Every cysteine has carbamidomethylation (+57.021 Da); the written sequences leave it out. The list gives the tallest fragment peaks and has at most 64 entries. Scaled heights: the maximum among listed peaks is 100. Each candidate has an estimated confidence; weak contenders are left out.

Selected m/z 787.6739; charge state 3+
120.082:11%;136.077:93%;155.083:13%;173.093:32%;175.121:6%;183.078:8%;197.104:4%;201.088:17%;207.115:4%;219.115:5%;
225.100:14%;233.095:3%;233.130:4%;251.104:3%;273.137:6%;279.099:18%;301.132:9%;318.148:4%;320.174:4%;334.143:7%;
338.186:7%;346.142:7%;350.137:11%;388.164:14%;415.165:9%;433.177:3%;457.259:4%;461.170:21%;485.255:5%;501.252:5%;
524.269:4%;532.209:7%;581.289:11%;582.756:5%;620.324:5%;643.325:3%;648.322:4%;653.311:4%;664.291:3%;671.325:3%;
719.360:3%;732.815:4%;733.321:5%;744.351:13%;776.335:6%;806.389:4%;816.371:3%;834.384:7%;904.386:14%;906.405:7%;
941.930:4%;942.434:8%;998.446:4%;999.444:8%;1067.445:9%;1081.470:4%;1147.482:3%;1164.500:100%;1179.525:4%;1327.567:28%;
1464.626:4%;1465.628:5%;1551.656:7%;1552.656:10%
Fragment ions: {"y1": 175.12, "y3": 524.27, "y4": 581.29, "y5": 744.35, "y6": 904.39, "y7": 1067.45, "y8": 1164.50, "y8^2": 582.76, "y9": 1327.57, "y9^2": 664.29, "y10": 1464.63, "y10^2": 732.82, "y11": 1551.66, "y11^2": 776.34, "y13^2": 906.41, "y14^2": 941.93, "y15^2": 999.44, "b2": 201.09, "y8-NH3": 1147.48, "b2-H2O": 183.08, "b3-H2O": 346.14, "b4-H2O": 461.17, "b5-H2O": 532.21, "b10-H2O": 1179.53, "a2": 173.09, "int. SH-CO": 197.10, "int. AF": 219.12, "int. SH": 225.10, "int. YD-CO": 251.10, "int. HY-CO": 273.14, "int. YD": 279.10, "int. HY": 301.13, "int. LSH-H2O": 320.17, "int. DAF": 334.14, "int. LSH": 338.19, "int. AYD": 350.14, "int. SHY": 388.16, "int. FLSH": 485.26, "int. LSHY": 501.25, "imm. F": 120.08, "imm. Y": 136.08, "y10^2+i": 733.32, "y14^2+i": 942.43, "y10+i": 1465.63, "y11+i": 1552.66}
Ranked matches:
- EAYDAFLSHYPYCYGYWR, high, 98%
PTMs: only the fixed ones
Chemical formula: C113H141N25O30S
Error: +0.1 ppm
Matched intensity: 87%
Cleavages seen: 14 of 17
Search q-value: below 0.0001
Protein match: Pre-mRNA-processing factor 39 isoform X1 (LOC113504863, A0A7E5WSK8)
Location: 431-448
Observed mass: 2360.000 Da
Stretches of unproven order: E1-A2, F6-L7, Y16-W17

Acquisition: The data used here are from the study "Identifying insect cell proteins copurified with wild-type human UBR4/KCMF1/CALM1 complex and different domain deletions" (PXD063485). Species of origin: Trichoplusia ni. Experimental condition: strain: High Five cells; material: purified recombinant human UBR4/KCMF1/CALM1 complex with copurified insect proteins; extract: HisTrap affinity and size-exclusion purification. Digest: trypsin. Instrument = Orbitrap Exploris 480; fragmentation = HCD.